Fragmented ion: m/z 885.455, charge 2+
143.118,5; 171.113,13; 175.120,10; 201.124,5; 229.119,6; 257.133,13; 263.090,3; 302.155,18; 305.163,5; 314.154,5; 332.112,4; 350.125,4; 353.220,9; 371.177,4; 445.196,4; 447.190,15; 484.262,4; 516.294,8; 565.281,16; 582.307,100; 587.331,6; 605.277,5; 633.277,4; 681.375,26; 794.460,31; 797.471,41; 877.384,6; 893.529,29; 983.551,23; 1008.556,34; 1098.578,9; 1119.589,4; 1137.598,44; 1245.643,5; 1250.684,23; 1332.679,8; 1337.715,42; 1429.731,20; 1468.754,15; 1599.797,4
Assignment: VAMMSLEDVLVPYFR [secure, 99%]
Cleavages seen: 11 of 14
Protein's organism: Zalophus californianus
Residues the ladder does not order: V1-A2, P12-F14
Peak identities:
  143.118 a2
  171.113 b2
  175.120 y1
  201.124 SL internal
  263.090 MM internal
  302.155 b3
  305.163 y2-NH3
  332.112 MMS-H2O internal
  350.125 MMS internal
  445.196 SLED internal
  565.281 y4-NH3
  582.307 y4
  681.375 y5
  794.460 y6
  877.384 b8
  893.529 y7
  1008.556 y8
  1119.589 y9-H2O
  1137.598 y9
  1250.684 y10
  1337.715 y11
  1468.754 y12
  1599.797 y13
Probably co-isolated: IDIPSFDWPIAPFPR, 2+, precursor 885.97. Ions: b2 229.119, y4 516.294, y5 587.331, y7 797.471, y8 983.551, y9 1098.578, y10 1245.643, y11 1332.679, y12 1429.731

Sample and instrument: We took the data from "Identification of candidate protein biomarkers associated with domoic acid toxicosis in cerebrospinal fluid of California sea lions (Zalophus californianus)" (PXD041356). Organism: Zalophus californianus. Proteomics of cerebrospinal fluid from stranded California sea lions to find candidate biomarkers of domoic acid toxicosis. Animals were grouped as acute toxicosis (n=8), chronic toxicosis (n=19) or no toxicosis (n=13), with 40 post-mortem CSF samples analysed label-free. Post-mortem CSF (100 µg protein) lysed in SDS/TEAB, reduced with DTT, alkylated with chloroacetamide, S-Trap trypsin digestion, C18 cleanup; nano-LC C18 65 min gradient on Orbitrap Fusion Lumos, positive mode, DDA with HCD. Experimental condition: material: cerebrospinal fluid; setting: stranded animals in rehabilitation, collected post-mortem. Protease for the digest: trypsin. Acquired on Orbitrap Fusion Lumos.